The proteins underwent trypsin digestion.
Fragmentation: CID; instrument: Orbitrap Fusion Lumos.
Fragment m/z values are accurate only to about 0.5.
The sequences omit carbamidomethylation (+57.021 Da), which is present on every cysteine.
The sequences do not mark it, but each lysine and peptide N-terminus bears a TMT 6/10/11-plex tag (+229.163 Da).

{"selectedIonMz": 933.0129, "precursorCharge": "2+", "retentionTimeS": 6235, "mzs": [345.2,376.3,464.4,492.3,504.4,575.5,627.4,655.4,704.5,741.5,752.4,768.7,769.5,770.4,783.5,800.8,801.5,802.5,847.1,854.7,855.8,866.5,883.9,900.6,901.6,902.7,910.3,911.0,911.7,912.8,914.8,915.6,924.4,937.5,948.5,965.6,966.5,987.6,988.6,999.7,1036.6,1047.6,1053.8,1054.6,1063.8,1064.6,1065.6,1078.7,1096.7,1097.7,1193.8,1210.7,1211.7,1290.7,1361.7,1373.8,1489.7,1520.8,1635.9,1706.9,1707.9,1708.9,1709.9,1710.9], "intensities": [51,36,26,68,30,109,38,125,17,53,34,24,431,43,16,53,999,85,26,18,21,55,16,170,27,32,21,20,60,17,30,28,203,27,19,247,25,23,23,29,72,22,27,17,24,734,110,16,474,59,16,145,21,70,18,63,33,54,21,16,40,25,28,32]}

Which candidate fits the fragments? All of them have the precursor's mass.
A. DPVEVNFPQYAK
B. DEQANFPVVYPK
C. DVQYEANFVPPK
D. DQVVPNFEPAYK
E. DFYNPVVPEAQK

Answer: E
Count the b and y ions that match: 7 for A, 5 for B, 4 for C, 7 for D and 21 for E.

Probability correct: 99%
Matched peaks:
345.2: b(1)
376.3: y(1)
464.4: a(2)
492.3: b(2)
504.4: y(2)
575.5: y(3)
627.4: a(3)
655.4: b(3)
704.5: y(4)
741.5: a(4)
752.4: b(4)-NH3
769.5: b(4)
770.4: b(4) M+1
783.5: y(5)-H2O
801.5: y(5)
802.5: y(5) M+1
866.5: b(5)
900.6: y(6)
901.6: y(6) M+1
924.4: parent-H2O++
937.5: a(6)
948.5: b(6)-NH3
965.6: b(6)
966.5: b(6) M+1
999.7: y(7)
1036.6: a(7)
1047.6: b(7)-NH3
1064.6: b(7)
1065.6: b(7) M+1
1078.7: y(8)-H2O
1096.7: y(8)
1097.7: y(8) M+1
1193.8: y(9)-NH3
1210.7: y(9)
1211.7: y(9) M+1
1290.7: b(9)
1361.7: b(10)
1373.8: y(10)
1489.7: b(11)
1520.8: y(11)